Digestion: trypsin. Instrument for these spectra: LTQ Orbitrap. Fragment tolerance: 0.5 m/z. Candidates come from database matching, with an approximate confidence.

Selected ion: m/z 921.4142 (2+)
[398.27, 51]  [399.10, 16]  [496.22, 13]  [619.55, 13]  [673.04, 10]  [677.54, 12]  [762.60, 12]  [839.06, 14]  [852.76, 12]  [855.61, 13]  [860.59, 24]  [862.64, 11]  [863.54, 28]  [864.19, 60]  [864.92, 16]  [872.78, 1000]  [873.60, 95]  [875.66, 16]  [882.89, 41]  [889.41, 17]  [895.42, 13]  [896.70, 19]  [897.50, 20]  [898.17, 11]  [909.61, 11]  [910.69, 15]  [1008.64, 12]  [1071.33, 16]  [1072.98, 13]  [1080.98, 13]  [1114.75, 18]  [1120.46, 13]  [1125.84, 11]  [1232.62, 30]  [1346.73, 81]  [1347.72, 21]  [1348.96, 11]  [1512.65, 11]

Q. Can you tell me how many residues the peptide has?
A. Length: 15 residues.

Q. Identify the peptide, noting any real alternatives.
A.
1. YLDDNTIFHLNPS(+79.97)GR - 99%

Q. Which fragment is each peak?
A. 872.78: prec-H3PO4²⁺, 1346.73: b_11, 398.27: y_4-H3PO4, 1232.62: b_10, 860.59: y_7, 1347.72: b_11+i, 1512.65: b_13-H3PO4

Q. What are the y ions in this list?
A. y7.